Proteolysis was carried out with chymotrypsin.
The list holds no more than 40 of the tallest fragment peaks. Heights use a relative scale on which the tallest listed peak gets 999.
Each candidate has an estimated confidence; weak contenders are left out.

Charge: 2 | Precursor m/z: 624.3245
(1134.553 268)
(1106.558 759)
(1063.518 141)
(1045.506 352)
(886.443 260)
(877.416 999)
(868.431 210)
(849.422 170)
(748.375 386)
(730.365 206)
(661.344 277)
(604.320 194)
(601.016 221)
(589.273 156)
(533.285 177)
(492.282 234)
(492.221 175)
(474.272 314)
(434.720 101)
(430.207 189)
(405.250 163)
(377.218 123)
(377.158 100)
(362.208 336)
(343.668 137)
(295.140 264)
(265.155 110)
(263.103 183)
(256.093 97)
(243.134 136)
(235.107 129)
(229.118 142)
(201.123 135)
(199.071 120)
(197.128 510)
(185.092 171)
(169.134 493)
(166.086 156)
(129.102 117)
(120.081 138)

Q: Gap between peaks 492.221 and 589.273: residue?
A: Peak-to-peak difference 97.052; matches proline (P), residue mass 97.053.

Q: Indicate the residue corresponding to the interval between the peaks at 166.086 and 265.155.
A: A residue mass of 99.068, that of valine (V), matches the observed gap of 99.069.

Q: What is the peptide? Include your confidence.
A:
* EHGAPPPLSPVF | 99%

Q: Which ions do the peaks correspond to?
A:
mz,ion
362.21,y3
295.14,b6²⁺
886.44,b9
492.28,internal-PPPLS
868.43,b9-H2O
492.22,b5
405.25,internal-PPPL
589.27,b6
166.09,y1
120.08,Imm-F
343.67,b7²⁺
265.16,y2
434.72,b9-H2O²⁺
377.16,b4-H2O